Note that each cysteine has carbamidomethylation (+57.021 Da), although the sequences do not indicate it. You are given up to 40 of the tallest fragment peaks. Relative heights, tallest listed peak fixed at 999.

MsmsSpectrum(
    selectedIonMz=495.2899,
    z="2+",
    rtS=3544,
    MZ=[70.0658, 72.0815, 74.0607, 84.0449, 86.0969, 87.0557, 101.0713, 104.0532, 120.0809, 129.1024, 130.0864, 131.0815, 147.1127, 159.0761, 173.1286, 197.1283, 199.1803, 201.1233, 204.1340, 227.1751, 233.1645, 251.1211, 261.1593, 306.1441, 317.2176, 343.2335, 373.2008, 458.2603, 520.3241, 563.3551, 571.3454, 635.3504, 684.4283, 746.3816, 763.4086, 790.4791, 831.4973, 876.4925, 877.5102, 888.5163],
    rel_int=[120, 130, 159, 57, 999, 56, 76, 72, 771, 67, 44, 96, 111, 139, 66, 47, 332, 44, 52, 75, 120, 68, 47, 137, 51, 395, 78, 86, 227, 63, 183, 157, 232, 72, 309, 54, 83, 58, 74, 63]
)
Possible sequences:
1. TGFLLDPVK (prob. 0.90)
PTMs: none
Elemental formula: C47H76N10O13
Monoisotopic mass: 988.5593 Da
Cleavages seen: 7 of 8
Protein: Plectin (PLEC, Q15149)
Residues: 3867-3875
Taxon: Homo sapiens
Observed mass: 988.565 Da
Order not shown by the fragments: P7-V8
Assignments: immonium P at 70.0658, immonium V at 72.0815, a1 at 74.0607, immonium L/I at 86.0969, immonium F at 120.0809, y1-H2O at 129.1024, y1-NH3 at 130.0864, a2 at 131.0815, y1 at 147.1127, b2 at 159.0761, int PV at 197.1283, int LL-CO at 199.1803, int LL at 227.1751, int FL-CO at 233.1645, int FL at 261.1593, b3 at 306.1441, y3 at 343.2335, y4 at 458.2603, y5 at 571.3454, y6 at 684.4283, y7 at 831.4973, y8 at 888.5163

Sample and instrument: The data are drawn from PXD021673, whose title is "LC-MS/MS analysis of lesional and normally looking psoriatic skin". Organism: Homo sapiens. Conditions of this sample: material: healthy skin; clinical group: healthy volunteer. Proteins were proteolysed with trypsin. Run on Q Exactive, fragmented with HCD.